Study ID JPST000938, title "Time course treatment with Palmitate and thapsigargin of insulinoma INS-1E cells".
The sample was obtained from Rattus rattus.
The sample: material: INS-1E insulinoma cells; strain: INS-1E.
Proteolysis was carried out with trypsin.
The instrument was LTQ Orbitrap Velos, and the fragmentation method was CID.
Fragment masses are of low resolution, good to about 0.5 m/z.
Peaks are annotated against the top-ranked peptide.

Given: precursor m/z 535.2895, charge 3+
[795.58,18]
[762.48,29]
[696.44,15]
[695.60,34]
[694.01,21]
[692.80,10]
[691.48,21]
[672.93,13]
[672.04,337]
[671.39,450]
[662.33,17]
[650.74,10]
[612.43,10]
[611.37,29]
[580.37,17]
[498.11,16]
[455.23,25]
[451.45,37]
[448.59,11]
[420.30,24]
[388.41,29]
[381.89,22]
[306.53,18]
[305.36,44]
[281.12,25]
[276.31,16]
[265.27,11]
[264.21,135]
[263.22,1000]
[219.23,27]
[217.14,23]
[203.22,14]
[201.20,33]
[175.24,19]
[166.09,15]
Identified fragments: 263.22 -> y2 +PF, 695.60 -> y3 +K[iTRAQ8plex], 420.30 -> b1 +[iTRAQ8plex]-D, 691.48 -> b4 +VGD, 762.48 -> b5 +A, 381.89 -> b5 2+, 455.23 -> b6 2+ +M[Oxidation], 671.39 -> b7 2+ +K[iTRAQ8plex], 696.44 -> y3 13C
Potential peptides: {"[iTRAQ8plex]-DVGDAM[Oxidation]K[iTRAQ8plex]PF": 0.98}
Chemical formula: C57[13C]14H114N16[15N]2O21S | Calculated mass: 1602.8537 Da | Mass error: -4.4 ppm | Share of listed intensity explained: 63% | Precursor neutral mass: 1602.847 Da